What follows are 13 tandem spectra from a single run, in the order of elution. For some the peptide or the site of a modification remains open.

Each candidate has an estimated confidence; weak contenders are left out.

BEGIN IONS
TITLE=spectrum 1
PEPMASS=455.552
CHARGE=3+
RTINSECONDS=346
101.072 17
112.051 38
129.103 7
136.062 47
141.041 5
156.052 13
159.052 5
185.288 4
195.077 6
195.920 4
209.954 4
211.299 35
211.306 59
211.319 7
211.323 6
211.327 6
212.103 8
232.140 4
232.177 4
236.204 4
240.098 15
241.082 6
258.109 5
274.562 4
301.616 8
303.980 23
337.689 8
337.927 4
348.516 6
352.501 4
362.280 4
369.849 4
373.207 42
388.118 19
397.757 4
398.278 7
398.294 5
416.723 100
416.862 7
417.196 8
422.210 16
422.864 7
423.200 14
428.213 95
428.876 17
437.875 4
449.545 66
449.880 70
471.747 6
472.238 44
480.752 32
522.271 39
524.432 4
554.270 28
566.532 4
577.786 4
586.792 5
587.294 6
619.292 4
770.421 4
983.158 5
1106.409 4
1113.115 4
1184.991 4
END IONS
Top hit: QEM(+15.99)QSAGSQR(+14.02)GR [probable]
Explained peaks: a1+ (101.072); y2+ (232.140); b2-H2O+ (240.098); b2-NH3+ (241.082); b2+ (258.109); y6++ (337.689); y10+++ (369.849); y7++ (373.207); b3-NH3+ (388.118); y8++ (416.723); precursor-H2O+++ (449.545); precursor-H2O+++ 13C (449.880); y9-H2O++ (471.747); y9-NH3++ (472.238); y9++ (480.752); y10-CH4SO++ (522.271); y10++ (554.270)

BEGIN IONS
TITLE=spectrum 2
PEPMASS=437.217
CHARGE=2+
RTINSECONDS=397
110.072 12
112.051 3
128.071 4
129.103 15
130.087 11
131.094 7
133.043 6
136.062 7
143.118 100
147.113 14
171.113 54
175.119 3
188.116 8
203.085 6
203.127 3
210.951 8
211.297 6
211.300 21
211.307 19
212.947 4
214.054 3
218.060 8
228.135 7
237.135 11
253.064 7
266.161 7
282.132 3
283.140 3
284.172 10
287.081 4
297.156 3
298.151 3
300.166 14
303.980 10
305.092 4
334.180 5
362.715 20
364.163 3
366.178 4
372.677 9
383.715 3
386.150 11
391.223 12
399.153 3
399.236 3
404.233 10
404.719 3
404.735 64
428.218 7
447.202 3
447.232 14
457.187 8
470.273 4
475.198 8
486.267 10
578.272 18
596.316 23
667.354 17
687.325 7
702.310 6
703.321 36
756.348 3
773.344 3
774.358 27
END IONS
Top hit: VAGC(+57.02)SVH(+15.99)K [favoured]
Explained peaks: imm. H (110.072); y1-H2O+ (129.103); y1-NH3+ (130.087); imm. C(cam) (133.043); a2+ (143.118); y1+ (147.113); b2+ (171.113); int(GC(+57.02)) (218.060); b3+ (228.135); y2-NH3+ (283.140); int(GC(+57.02)S-H2O) (287.081); y2+ (300.166); int(GC(+57.02)S) (305.092); b7++ (364.163); y3+ (399.236); a5+ (447.202); b5-H2O+ (457.187); b5+ (475.198); y4+ (486.267); y6+ (703.321); y7-H2O+ (756.348); y7+ (774.358)

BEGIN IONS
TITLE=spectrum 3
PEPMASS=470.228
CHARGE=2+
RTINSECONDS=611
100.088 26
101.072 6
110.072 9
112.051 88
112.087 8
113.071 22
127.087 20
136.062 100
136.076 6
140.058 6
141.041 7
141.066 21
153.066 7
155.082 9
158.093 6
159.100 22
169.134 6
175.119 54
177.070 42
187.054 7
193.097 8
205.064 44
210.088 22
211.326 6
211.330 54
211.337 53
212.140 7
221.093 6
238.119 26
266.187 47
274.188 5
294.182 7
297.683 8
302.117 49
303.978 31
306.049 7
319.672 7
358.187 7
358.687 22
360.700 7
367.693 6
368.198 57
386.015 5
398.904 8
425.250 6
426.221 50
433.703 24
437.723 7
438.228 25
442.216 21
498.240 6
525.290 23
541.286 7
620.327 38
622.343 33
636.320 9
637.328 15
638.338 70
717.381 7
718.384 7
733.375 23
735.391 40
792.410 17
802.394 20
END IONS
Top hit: M(+15.99)GPP(+15.99)VGGHR [uncertain]; M(+15.99)GPPVGGH(+15.99)R [outside chance]
Explained peaks, taking the likeliest candidate: imm. H (110.072); imm. R-NH3 (112.087); b2-CH4SO+ (141.066); y1-NH3+ (158.093); y1+ (175.119); a2+ (177.070); b2-H2O+ (187.054); b2+ (205.064); b3-CH4SO+ (238.119); b3+ (302.117); y6++ (319.672); y7++ (368.198); y4+ (426.221); precursor-CH4SO++ (438.228); y5+ (525.290); y6+ (638.338); y7+ (735.391); y8+ (792.410)

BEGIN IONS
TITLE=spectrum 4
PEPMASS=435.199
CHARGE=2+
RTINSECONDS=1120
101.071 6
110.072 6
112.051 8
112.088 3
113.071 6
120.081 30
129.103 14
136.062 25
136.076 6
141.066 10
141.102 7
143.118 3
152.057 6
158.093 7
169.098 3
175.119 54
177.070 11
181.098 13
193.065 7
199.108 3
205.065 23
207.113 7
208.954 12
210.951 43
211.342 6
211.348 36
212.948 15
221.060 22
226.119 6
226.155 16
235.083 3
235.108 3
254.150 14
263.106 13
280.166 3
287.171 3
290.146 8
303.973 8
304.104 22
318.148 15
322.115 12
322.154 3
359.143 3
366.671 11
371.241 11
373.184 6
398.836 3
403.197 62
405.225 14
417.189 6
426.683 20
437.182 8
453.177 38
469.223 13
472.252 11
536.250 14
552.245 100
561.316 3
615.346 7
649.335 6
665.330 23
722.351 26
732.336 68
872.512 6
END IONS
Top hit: M(+15.99)GLVM(+31.99)DR [probable]
Explained peaks: imm. R-NH3 (112.088); b2-CH4SO+ (141.066); y1-NH3+ (158.093); y1+ (175.119); a2+ (177.070); b2+ (205.065); b3-CH4SO+ (254.150); y2+ (290.146); b3+ (318.148); precursor-CH4SO++ (403.197); precursor-NH3++ (426.683); y3+ (453.177); y4+ (552.245); y5+ (665.330); y6+ (722.351)

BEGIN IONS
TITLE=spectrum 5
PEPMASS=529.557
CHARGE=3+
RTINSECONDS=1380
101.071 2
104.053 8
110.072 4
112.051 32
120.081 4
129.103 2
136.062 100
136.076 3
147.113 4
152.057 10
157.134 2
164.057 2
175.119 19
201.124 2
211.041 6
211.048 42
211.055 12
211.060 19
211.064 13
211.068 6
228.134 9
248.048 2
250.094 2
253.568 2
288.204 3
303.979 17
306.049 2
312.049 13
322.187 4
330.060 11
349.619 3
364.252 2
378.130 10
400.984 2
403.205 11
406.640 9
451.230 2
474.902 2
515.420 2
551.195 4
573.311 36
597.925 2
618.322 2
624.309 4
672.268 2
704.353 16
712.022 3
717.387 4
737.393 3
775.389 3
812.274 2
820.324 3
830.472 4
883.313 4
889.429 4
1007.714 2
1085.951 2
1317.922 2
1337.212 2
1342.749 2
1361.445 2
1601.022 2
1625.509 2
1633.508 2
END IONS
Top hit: M(+31.99)GQMAM(+15.99)GGAMGINNR [uncertain]; MGQM(+31.99)AM(+15.99)GGAMGINNR [uncertain]
Explained peaks, taking the likeliest candidate: imm. Q (101.071); imm. M (104.053); y1+ (175.119); y3+ (403.205); b5+ (551.195); y5+ (573.311); y6+ (704.353); y7+ (775.389); b8+ (812.274); b9+ (883.313); y9+ (889.429)

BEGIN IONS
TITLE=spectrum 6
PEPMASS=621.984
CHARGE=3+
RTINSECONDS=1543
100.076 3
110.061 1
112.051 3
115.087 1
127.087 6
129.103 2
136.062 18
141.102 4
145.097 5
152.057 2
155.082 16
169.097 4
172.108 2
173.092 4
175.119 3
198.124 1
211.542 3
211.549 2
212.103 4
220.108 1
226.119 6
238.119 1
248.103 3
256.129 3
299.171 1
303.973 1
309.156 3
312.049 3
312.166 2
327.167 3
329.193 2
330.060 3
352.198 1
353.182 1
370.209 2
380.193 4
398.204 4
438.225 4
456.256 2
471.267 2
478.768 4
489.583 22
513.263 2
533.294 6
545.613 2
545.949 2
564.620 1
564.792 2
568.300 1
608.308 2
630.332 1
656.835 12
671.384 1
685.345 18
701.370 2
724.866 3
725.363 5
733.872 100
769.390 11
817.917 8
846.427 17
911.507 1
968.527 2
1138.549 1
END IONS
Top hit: ATGPAPGPSGDRETVAAPGR [favoured]
Explained peaks: int(PA-CO) (141.102); a2+ (145.097); b2-H2O+ (155.082); int(PA) (169.097); b2+ (173.092); y1+ (175.119); b3-H2O+ (212.103); int(GPA) (226.119); int(TGP-H2O) (238.119); int(TGP) (256.129); a4+ (299.171); b4-H2O+ (309.156); y3-NH3+ (312.166); b4+ (327.167); y3+ (329.193); a5+ (370.209); b5-H2O+ (380.193); b5+ (398.204); y5+ (471.267); y9++ (478.768); y17+++ (545.613); y17+++ 13C (545.949); y18+++ (564.620); y11++ (564.792); y12++ (608.308); y13++ (656.835); y7+ (671.384); y14++ (685.345); y15-H2O++ (724.866); y15-NH3++ (725.363); y15++ (733.872); y16++ (769.390); y17++ (817.917); y18++ (846.427)

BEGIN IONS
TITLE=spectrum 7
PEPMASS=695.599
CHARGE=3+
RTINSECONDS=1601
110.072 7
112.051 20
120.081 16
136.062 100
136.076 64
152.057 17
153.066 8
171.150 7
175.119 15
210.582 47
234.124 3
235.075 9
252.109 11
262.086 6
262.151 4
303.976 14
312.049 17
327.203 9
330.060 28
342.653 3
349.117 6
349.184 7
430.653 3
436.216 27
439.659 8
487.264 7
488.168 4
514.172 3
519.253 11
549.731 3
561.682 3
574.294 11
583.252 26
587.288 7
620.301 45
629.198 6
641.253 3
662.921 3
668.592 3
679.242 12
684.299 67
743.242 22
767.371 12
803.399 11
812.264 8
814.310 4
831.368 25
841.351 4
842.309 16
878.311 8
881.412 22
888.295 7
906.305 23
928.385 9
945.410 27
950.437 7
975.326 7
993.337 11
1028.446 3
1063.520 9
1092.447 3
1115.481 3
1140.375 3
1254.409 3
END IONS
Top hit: GGHM(+31.99)DDGGYSMNFTM(+15.99)SSSR [uncertain]; GGHMDDGGYSM(+31.99)NFTM(+15.99)SSSR [uncertain]
Explained peaks, taking the likeliest candidate: imm. H (110.072); imm. F (120.081); imm. Y (136.076); y1+ (175.119); b3+ (252.109); y2+ (262.151); y6++ (342.653); y3+ (349.184); y4+ (436.216); y5-CH4SO+ (519.253); b11-H2O++ (561.682); y5+ (583.252); y6-CH4SO+ (620.301); y6+ (684.299); y7-CH4SO+ (767.371); y7+ (831.368); y8-CH4SO+ (881.412); y8-NH3+ (928.385); y8+ (945.410); b11+ (1140.375); b12+ (1254.409)

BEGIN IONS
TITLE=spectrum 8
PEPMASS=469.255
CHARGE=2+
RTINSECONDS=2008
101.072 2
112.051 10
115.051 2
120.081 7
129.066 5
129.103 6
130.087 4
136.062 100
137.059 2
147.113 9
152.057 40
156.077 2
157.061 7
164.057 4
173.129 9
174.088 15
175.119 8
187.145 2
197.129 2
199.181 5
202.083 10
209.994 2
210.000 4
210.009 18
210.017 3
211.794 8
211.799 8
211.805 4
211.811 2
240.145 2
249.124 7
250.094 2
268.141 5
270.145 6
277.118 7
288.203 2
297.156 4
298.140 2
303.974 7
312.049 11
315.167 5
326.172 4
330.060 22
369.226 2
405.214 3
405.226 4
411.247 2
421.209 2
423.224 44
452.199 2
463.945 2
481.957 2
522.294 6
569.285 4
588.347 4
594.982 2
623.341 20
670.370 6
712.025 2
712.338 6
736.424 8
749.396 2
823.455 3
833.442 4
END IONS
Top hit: NSITVP(+15.99)YK [uncertain]
Explained peaks: y1-H2O+ (129.103); y1-NH3+ (130.087); y1+ (147.113); a2+ (174.088); b2+ (202.083); b3-H2O+ (297.156); b3-NH3+ (298.140); b3+ (315.167); y3-H2O+ (405.214); y3+ (423.224); y4+ (522.294); y5+ (623.341); y6+ (736.424); y7+ (823.455)

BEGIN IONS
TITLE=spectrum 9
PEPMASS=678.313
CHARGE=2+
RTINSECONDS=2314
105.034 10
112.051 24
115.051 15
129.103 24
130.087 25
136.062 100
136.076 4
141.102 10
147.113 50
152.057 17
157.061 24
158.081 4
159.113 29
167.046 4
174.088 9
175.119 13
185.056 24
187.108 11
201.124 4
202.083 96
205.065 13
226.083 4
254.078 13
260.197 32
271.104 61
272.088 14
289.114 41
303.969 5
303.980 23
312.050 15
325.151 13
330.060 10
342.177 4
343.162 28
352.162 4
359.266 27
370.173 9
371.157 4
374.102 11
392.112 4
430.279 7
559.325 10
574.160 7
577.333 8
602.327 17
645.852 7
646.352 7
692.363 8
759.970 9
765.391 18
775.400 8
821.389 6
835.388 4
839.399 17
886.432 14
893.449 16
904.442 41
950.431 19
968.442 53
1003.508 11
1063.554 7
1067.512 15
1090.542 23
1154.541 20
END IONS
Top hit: SNSVEM(+15.99)DW(+31.99)VLK [probable]
Explained peaks: y1-H2O+ (129.103); y1-NH3+ (130.087); y1+ (147.113); int(SV-CO) (159.113); a2+ (174.088); b2-NH3+ (185.056); int(SV) (187.108); b2+ (202.083); y2+ (260.197); b3-H2O+ (271.104); b3-NH3+ (272.088); b3+ (289.114); y3+ (359.266); b4-H2O+ (370.173); b4-NH3+ (371.157); int(EM(+15.99)D-H2O) (374.102); int(EM(+15.99)D) (392.112); y4-H2O+ (559.325); y4+ (577.333); y5+ (692.363); y6-CH4SO+ (775.400); y6-H2O+ (821.389); y6+ (839.399); y7-CH4SO+ (904.442); y7-H2O+ (950.431); y7+ (968.442); y8-CH4SO+ (1003.508); y8+ (1067.512); y9-CH4SO+ (1090.542); y9+ (1154.541)

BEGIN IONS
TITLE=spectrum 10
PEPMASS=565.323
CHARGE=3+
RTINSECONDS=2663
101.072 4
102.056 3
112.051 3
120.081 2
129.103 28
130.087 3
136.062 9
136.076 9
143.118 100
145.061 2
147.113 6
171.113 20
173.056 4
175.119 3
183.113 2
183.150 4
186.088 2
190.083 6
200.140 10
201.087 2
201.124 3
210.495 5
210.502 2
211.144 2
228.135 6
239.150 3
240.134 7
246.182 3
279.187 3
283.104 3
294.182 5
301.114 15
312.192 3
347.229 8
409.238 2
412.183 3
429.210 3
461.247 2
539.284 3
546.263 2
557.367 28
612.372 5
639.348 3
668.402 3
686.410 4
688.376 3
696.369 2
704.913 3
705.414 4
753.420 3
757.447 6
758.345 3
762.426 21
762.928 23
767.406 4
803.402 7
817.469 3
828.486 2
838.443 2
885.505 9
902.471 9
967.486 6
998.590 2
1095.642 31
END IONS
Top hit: GLN(+0.98)GQKPLGAAEPITVK [secure]
Explained peaks: imm. Q (101.072); imm. E (102.056); y1-H2O+ (129.103); y1-NH3+ (130.087); a2+ (143.118); int(N(+0.98)G-CO) (145.061); y1+ (147.113); b2+ (171.113); int(N(+0.98)G) (173.056); int(TV-H2O) (183.113); int(PL-CO) (183.150); int(GQ) (186.088); int(AE) (201.087); int(TV) (201.124); int(PL) (211.144); y2+ (246.182); y5++ (279.187); int(PIT-H2O) (294.182); int(N(+0.98)GQ) (301.114); int(PIT) (312.192); y3+ (347.229); int(N(+0.98)GQK) (429.210); int(PLGAAE) (539.284); y5+ (557.367); y12++ (612.372); y6-H2O+ (668.402); y6+ (686.410); b7+ (696.369); y14++ (704.913); y14++ 13C (705.414); y15-H2O++ (753.420); y7+ (757.447); y15++ (762.426); y15++ 13C (762.928); y8+ (828.486); y9+ (885.505); y10+ (998.590); y11+ (1095.642)

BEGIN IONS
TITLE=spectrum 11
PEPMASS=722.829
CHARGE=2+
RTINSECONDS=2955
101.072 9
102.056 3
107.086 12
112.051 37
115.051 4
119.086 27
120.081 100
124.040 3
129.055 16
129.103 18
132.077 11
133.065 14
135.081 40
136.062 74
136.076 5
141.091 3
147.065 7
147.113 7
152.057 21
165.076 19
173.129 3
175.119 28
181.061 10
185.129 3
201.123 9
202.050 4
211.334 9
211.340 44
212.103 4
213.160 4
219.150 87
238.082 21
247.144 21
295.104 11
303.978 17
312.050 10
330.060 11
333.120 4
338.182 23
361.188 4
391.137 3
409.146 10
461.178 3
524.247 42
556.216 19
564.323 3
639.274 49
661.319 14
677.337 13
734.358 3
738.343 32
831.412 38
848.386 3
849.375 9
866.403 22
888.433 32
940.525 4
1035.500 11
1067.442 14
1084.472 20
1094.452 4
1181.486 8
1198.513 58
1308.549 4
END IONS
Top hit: FVNW(+31.99)QVDGEYR [probable]
Explained peaks: imm. Q (101.072); imm. E (102.056); imm. F (120.081); imm. Y (136.076); y1+ (175.119); a2+ (219.150); b2+ (247.144); int(NW(+31.99)) (333.120); y2+ (338.182); b3+ (361.188); int(NW(+31.99)Q) (461.178); y4+ (524.247); y5+ (639.274); y6+ (738.343); y7-H2O+ (848.386); y7-NH3+ (849.375); y7+ (866.403); y8-NH3+ (1067.442); y8+ (1084.472); y9-NH3+ (1181.486); y9+ (1198.513)

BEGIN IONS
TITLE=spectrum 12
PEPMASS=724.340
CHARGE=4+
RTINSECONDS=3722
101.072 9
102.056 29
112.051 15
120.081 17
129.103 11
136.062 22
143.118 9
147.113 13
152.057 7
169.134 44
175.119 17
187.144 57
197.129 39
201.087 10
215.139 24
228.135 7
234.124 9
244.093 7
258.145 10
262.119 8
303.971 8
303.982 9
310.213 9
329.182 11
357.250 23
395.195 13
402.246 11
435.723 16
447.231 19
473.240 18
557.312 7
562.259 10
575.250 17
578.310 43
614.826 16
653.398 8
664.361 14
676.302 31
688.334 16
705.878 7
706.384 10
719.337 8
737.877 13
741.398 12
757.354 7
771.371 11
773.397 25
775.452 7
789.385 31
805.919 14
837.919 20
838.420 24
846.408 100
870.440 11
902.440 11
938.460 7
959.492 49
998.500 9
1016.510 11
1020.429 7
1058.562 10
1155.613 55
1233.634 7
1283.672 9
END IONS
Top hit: TLNFNEEGDAEEAM(+15.99)VDNW(+3.99)RPAQPLK [probable]
Explained peaks: imm. Q (101.072); imm. E (102.056); imm. F (120.081); y1-H2O+ (129.103); y1+ (147.113); a2+ (187.144); b2-H2O+ (197.129); b2+ (215.139); int(GDA) (244.093); b3+ (329.182); y3+ (357.250); y9++ (557.312); y10++ (614.826); y6+ (653.398); y11++ (664.361); y12-CH4SO++ (705.878); y12-CH4SO++ 13C (706.384); b6+ (719.337); y12++ (737.877); y13-CH4SO++ (741.398); y13++ (773.397); y14-CH4SO++ (805.919); y14++ (837.919); y14++ 13C (838.420); y15-CH4SO++ (870.440); y15++ (902.440); b9+ (1020.429)

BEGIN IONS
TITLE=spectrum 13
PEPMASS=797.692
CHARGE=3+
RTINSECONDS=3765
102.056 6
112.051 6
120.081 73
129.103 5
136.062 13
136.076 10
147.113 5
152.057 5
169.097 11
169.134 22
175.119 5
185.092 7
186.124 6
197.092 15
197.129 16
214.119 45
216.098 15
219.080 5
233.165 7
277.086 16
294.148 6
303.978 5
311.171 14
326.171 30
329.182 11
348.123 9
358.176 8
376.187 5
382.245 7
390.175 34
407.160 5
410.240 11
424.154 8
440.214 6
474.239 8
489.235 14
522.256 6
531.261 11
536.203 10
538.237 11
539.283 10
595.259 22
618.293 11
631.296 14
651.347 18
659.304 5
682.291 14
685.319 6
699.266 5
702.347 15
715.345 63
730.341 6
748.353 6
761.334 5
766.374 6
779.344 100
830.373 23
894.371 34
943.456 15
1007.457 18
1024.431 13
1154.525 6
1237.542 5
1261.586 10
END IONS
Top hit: VNPVEYSTAM(+15.99)EFLDPSGPMM(+31.99)K [uncertain]; VNPVEYSTAM(+15.99)EFLDPSGPM(+31.99)MK [uncertain]
Explained peaks, taking the likeliest candidate: imm. E (102.056); imm. F (120.081); y1-H2O+ (129.103); imm. Y (136.076); y1+ (147.113); int(PV-CO) (169.134); int(PS) (185.092); a2+ (186.124); b2-NH3+ (197.092); int(PV) (197.129); b2+ (214.119); int(AM(+15.99)) (219.080); int(M(+15.99)E) (277.086); b3-NH3+ (294.148); b3+ (311.171); int(PVE) (326.171); int(AM(+15.99)E) (348.123); int(FLD) (376.187); a4+ (382.245); y7++ (390.175); int(STAM(+15.99)) (407.160); b4+ (410.240); y3-NH3+ (424.154); int(NPVE) (440.214); int(PVEY) (489.235); b5-NH3+ (522.256); y4+ (538.237); b5+ (539.283); y5+ (595.259); y6+ (682.291); b6-NH3+ (685.319); b6+ (702.347); y7-H2O+ (761.334); y7+ (779.344); y8+ (894.371); b9-H2O+ (943.456); y9+ (1007.457); y10+ (1154.525); b11+ (1237.542)

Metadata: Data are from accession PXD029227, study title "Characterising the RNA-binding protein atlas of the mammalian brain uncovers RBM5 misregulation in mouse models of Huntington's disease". Biological source: Mus musculus. Brain hemispheres were dissociated to single cells, UV254-cross-linked or not, lysed in GndHCl and LysC-digested. Lysates were pre-cleared with empty beads (some samples), pulled down with oligo(dT), RNase-treated and trypsin-digested. Peptides were desalted on SCX/C18 StageTips and run by nanoLC-MS/MS on a Q Exactive HF with HCD DDA top12. Conditions of this sample: material: brain hemisphere dissociated cells; genotype: wild type (R6/2 littermate); treatment: UV cross-linked (254 nm); extract: oligo(dT) pull-down of RNA-bound peptides; method: Q Exactive HF, C18 nanoLC, DDA. Protease used: trypsin. Fragmented by HCD.